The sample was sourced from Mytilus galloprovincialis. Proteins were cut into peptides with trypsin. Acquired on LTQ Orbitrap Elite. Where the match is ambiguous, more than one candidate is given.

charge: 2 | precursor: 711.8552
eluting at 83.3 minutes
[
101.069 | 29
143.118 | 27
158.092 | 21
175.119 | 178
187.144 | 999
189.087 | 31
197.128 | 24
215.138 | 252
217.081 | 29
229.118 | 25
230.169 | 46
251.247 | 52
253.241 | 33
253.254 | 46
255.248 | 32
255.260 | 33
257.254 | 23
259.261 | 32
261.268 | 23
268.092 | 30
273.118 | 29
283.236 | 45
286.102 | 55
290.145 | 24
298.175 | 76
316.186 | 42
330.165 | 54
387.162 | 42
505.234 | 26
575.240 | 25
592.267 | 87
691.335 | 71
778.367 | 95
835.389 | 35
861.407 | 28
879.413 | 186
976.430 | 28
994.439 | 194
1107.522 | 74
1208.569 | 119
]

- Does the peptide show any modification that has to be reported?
  Negative.

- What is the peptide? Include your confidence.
  * TITLDTSVSTNDR (prob. 99%)

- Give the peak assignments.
  175.119 = y1, 290.145 = y2, 505.234 = y4, 592.267 = y5, 691.335 = y6, 778.367 = y7, 879.413 = y8, 994.439 = y9, 1107.522 = y10, 1208.569 = y11, 215.138 = b2, 316.186 = b3, 158.092 = y1-NH3, 273.118 = y2-NH3, 387.162 = y3-NH3, 575.240 = y5-NH3, 861.407 = y8-H2O, 976.430 = y9-H2O, 197.128 = b2-H2O, 298.175 = b3-H2O, 187.144 = a2, 189.087 = internal TS, 217.081 = internal DT, 229.118 = internal LD, 330.165 = internal TLD